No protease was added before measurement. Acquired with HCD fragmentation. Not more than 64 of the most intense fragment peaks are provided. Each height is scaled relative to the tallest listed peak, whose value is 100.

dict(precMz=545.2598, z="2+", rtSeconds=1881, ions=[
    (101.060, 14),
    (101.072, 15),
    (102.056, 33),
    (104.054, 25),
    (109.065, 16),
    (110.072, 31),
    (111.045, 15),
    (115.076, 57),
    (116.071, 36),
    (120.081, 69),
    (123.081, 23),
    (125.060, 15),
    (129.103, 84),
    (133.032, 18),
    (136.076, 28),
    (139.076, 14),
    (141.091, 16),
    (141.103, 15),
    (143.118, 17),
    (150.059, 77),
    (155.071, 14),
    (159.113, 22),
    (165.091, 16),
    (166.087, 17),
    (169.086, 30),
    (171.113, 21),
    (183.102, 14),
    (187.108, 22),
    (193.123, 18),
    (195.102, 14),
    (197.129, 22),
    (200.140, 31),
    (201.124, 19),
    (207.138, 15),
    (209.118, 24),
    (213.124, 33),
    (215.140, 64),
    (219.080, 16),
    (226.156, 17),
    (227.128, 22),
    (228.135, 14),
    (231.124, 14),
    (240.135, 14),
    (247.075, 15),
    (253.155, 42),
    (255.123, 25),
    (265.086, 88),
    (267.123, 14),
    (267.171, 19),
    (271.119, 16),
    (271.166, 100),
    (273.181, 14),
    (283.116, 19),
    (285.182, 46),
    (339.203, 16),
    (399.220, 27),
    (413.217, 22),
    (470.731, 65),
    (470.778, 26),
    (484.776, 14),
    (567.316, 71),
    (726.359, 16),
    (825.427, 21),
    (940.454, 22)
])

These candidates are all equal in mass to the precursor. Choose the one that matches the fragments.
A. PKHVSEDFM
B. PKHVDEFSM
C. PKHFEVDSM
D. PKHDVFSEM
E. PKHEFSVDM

E: PKHEFSVDM.

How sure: probable, 90%
What each peak is:
E immonium: 102.056
M immonium: 104.054
H immonium: 110.072
F immonium: 120.081
y1+: 150.059
b2+: 226.156
y2-H2O+: 247.075
y2+: 265.086
b7++: 413.217
b8++: 470.731
b6+: 726.359
b7+: 825.427
b8+: 940.454